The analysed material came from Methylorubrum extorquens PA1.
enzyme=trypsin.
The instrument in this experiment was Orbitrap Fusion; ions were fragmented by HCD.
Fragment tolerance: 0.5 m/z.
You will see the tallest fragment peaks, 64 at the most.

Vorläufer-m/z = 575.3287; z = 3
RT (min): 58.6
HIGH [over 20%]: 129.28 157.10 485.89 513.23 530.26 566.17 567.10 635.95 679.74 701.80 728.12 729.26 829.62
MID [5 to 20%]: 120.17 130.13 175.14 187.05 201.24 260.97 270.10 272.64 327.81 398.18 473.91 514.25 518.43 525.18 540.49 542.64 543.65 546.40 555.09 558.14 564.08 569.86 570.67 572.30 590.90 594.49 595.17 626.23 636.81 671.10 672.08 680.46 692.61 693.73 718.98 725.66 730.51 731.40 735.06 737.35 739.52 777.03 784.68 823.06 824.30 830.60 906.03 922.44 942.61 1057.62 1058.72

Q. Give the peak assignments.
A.
y(1) +R: 175.14
y(4) +QVK: 530.26
y(7) +VAE: 829.62
y(8) +I: 942.61
y(9) +D: 1057.62
y(12) 2+ +GGV: 635.95
y(13) 2+ +S: 679.74
y(14) 2+ +P: 728.12
y(14) 3+: 485.89
y(15) 2+ +L: 784.68
b(2) +GV: 157.10
b(3) +L: 270.10
a(2): 129.28
y(7) isotope: 830.60

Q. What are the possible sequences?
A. GVLPSGGVDIVAEQVKR, 99%

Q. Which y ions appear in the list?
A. y1, y4, y7, y8, y9, y12, y13, y14 and y15.

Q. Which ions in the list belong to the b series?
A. b2 and b3.